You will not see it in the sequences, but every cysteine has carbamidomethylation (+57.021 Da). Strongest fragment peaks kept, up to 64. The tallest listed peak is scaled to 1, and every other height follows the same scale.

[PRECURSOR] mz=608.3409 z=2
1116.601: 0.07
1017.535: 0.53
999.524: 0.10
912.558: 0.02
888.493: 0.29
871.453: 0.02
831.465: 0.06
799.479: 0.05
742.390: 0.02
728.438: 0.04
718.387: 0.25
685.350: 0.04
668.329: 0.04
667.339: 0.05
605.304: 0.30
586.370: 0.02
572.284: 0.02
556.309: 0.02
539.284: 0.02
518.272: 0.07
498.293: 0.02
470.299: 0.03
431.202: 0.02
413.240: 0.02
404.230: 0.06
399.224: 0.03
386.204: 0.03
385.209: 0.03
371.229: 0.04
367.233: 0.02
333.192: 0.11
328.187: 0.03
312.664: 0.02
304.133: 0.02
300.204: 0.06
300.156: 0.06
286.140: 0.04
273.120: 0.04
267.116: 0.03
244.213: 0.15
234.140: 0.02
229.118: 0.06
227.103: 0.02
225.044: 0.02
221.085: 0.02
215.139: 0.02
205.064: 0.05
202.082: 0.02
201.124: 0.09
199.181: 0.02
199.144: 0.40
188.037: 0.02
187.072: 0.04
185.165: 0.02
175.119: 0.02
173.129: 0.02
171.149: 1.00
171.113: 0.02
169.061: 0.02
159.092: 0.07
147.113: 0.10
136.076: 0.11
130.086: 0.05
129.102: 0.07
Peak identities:
129.102  y1-H2O
130.086  y1-NH3
147.113  y1
159.092  Imm-W
169.061  int EG-H2O
171.113  int GL
171.149  a2
173.129  int LS-CO
187.072  int EG
199.144  b2
201.124  int LS
202.082  int SN
229.118  int VE
273.120  int SNA
286.140  int VEG
300.156  int EGL
328.187  b3
333.192  y2
371.229  int GLLS
385.209  b4
386.204  int LSNA
399.224  int VEGL
404.230  y3
413.240  int EGLL
470.299  a5
498.293  b5
518.272  y4
605.304  y5
718.387  y6
831.465  y7
888.493  y8
999.524  y9-H2O
1017.535  y9
1116.601  y10
Shortlist:
1. VVEGLLSNAWK: 0.99
Formula: C56H90N14O16
Calculated mass: 1214.6659 Da
Intensity explained: 80%
Bond coverage: 10 of 10
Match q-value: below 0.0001
Source protein: Proteasome regulatory subunit, putative (EHI_136180, C4M298)
Position in protein: 47-57
Taxon: Entamoeba histolytica
Measured neutral mass: 1214.667 Da
Residues the ladder does not order: none

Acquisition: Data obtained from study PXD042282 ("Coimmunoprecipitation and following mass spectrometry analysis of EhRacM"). The sample was obtained from Entamoeba histolytica HM-1:IMSS. Conditions of this sample: strain: HM-1:IMSS; material: trophozoites; genotype: empty vector (pEhEx-HA mock); treatment: DSP crosslinking; medium: BIS medium; extract: anti-HA co-immunoprecipitation eluate. Peptides were produced with trypsin as the protease. Instrument: Orbitrap Fusion Lumos.